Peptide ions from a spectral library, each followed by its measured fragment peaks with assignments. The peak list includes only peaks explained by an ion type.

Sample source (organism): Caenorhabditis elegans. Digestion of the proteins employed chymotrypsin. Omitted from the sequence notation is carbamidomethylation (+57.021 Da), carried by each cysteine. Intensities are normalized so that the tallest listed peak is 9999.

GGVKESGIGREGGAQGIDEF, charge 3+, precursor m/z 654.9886
-----
166.086=9999 <y1>
214.119=1060 <b3>
277.119=7111 <y2-H2O>
286.140=1439 <int(GID)>
392.146=863 <y3-H2O>
410.156=766 <y3>
453.246=1544 <b5-H2O>
558.291=1665 <b6>
728.394=1307 <b8>
826.415=2810 <b18-NH3++>
941.508=3543 <b10>
1184.602=4134 <b13>
1237.633=901 <b14-H2O>
1255.643=4106 <b14>
1365.689=782 <b15-H2O>
1383.703=3738 <b15>
1412.729=2061 <a16>
1422.712=1935 <b16-H2O>
1440.722=9734 <b16>
1525.814=2637 <a17>
1553.806=840 <b17>
1668.835=6000 <b18>
1797.863=793 <b19>
-----
Probability correct: 99%

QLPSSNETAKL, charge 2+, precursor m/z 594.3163
-----
132.102=146 <y1>
157.097=467 <int(PS-CO)>
167.081=156 <int(PS-H2O)>
185.092=662 <int(PS)>
200.139=586 <int(AK)>
202.082=185 <int(SN)>
214.155=8427 <a2>
224.140=1701 <b2-H2O>
242.150=1581 <b2>
242.186=119 <y2-H2O>
244.093=268 <int(NE)>
254.114=319 <int(PSS-H2O)>
260.197=1247 <y2>
272.124=204 <int(PSS)>
301.187=170 <int(TAK)>
322.176=109 <b3-NH3>
327.130=211 <int(NET-H2O)>
331.125=289 <int(SNE)>
331.234=437 <y3>
339.203=150 <b3>
345.141=167 <int(NET)>
386.168=701 <int(PSSN)>
416.178=122 <int(NETA)>
418.157=147 <int(SSNE)>
432.173=188 <int(SNET)>
432.282=741 <y4>
515.210=1780 <int(PSSNE)>
543.314=170 <y5-H2O>
561.325=339 <y5>
609.301=131 <b6-H2O>
616.258=853 <int(PSSNET)>
675.367=432 <y6>
738.343=297 <b7-H2O>
744.390=159 <y7-H2O>
762.399=1262 <y7>
831.422=334 <y8-H2O>
839.390=271 <b8-H2O>
849.432=2137 <y8>
928.474=981 <y9-H2O>
946.485=9999 <y9>
-----
Probability correct: 99%